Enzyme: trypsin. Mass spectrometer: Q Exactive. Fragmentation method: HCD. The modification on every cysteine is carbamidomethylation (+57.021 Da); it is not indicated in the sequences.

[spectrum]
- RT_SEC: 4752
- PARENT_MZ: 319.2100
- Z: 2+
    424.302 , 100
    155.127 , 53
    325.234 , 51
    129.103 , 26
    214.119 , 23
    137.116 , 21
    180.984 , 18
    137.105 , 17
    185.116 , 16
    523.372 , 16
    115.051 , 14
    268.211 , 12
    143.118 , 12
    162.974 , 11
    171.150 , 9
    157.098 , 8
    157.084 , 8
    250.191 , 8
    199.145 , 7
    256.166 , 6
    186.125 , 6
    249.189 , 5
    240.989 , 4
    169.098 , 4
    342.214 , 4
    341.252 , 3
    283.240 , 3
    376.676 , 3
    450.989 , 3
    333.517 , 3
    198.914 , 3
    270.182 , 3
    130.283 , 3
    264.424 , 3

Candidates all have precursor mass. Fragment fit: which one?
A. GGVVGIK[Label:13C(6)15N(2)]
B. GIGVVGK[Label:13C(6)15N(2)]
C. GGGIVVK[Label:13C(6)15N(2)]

A - GGVVGIK[Label:13C(6)15N(2)]. Matched b and y ions by option: 7 for A, 1 for B and 3 for C.

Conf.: confident, 99%
Fragment ions: b(2)+ (115.051); internal GV-CO (129.103); y(1)-H2O+ (137.116); y(1)+ (155.127); internal GV (157.098); internal VV-CO (171.150); a(3)+ (186.125); internal VV (199.145); b(3)+ (214.119); internal GVV (256.166); y(2)+ (268.211); internal VGI (270.182); y(3)+ (325.234); y(4)+ (424.302); y(5)+ (523.372)